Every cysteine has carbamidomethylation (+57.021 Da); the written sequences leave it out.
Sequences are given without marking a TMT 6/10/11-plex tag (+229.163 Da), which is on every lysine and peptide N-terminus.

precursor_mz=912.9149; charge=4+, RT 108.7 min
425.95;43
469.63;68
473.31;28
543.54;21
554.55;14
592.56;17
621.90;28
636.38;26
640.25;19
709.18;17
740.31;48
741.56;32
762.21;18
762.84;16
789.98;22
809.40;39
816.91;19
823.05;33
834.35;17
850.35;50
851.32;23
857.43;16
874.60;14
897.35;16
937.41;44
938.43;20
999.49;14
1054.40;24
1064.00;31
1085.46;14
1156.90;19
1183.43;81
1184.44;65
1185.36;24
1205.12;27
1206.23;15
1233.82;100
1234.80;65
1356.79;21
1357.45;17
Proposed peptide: AEQS(+79.97)ISEEPGWEEEEEELMGISPIS(+79.97)PK, 0.60 / AEQSIS(+79.97)EEPGWEEEEEELMGISPIS(+79.97)PK, 0.30
The fragments leave the site open.
Source protein: BSD domain-containing protein 1 (BSDC1, Q9NW68); Position in protein: 211-237; Taxon: Homo sapiens; Measured neutral mass: 3647.630 Da
Annotation for the first candidate:
425.95;43 <y5^2+>
469.63;68 <?>
473.31;28 <y2>
543.54;21 <?>
554.55;14 <?>
592.56;17 <?>
621.90;28 <?>
636.38;26 <?>
640.25;19 <y3>
709.18;17 <?>
740.31;48 <b5-H3PO4>
741.56;32 <?>
762.21;18 <?>
762.84;16 <?>
789.98;22 <?>
809.40;39 <?>
816.91;19 <?>
823.05;33 <?>
834.35;17 <?>
850.35;50 <y5>
851.32;23 <y5 isotope>
857.43;16 <?>
874.60;14 <?>
897.35;16 <a6>
937.41;44 <y6>
938.43;20 <y6 isotope>
999.49;14 <?>
1054.40;24 <b7>
1064.00;31 <?>
1085.46;14 <b8-H3PO4>
1156.90;19 <b18-H3PO4^2+ or y17^2+>
1183.43;81 <b8>
1184.44;65 <b8 isotope>
1185.36;24 <?>
1205.12;27 <?>
1206.23;15 <?>
1233.82;100 <y19^2+>
1234.80;65 <?>
1356.79;21 <b21^2+>
1357.45;17 <?>

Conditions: The sample comes from Homo sapiens. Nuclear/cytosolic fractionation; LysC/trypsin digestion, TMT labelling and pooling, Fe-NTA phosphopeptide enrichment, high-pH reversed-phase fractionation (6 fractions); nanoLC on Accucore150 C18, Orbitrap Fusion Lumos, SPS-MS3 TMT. Sample conditions: strain: HEK293T; material: cells; extract: phosphopeptide enrichment (Fe-NTA); fraction: 3. Protein digestion was performed with trypsin. Peptides were fragmented with CID and the spectra were recorded on Orbitrap Fusion Lumos. The fragment scans are low resolution (about ±0.5 m/z).